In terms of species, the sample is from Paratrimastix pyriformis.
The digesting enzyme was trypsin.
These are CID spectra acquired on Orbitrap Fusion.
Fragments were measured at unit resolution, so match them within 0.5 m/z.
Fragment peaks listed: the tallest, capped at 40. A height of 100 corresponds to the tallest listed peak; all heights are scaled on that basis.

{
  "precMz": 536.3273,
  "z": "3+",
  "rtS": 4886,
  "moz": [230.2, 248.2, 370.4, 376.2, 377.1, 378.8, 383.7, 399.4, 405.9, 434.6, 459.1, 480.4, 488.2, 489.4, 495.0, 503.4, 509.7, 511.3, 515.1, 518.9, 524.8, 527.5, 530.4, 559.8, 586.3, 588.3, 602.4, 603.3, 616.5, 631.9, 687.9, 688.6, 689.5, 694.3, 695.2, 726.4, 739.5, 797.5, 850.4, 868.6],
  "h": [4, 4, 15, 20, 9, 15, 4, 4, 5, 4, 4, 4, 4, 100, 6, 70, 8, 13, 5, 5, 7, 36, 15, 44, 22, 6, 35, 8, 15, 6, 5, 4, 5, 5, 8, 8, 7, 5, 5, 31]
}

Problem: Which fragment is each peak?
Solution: y1 at 376.2 | y2 at 489.4 | y3 at 602.4 | y4 at 739.5 | y4^2+ at 370.4 | y5^2+ at 405.9 | y7^2+ at 511.3 | y10^2+ at 631.9 | b4 at 586.3 | b6 at 797.5 | b6^2+ at 399.4 | b7 at 868.6 | b8^2+ at 503.4 | b9^2+ at 559.8 | b10^2+ at 616.5 | precursor-H2O^3+ at 530.4 | y3 iso1 at 603.3

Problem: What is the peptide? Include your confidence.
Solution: [TMT6plex]-DAGLPNAHLLK[TMT6plex], near certain, 99%

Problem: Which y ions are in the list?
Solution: y1, y2, y3, y4, y5, y7 and y10.

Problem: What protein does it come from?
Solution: Dynein heavy chain 1 (PAPYR_1981, A0ABQ8UXC6), residues 741 to 751.

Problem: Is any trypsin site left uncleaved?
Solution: Missed cleavages: none.

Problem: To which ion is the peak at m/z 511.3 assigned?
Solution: The peak at m/z 511.3 is the ion y7^2+, which here means the last 7 residues (PNAHLLK), charge 2+.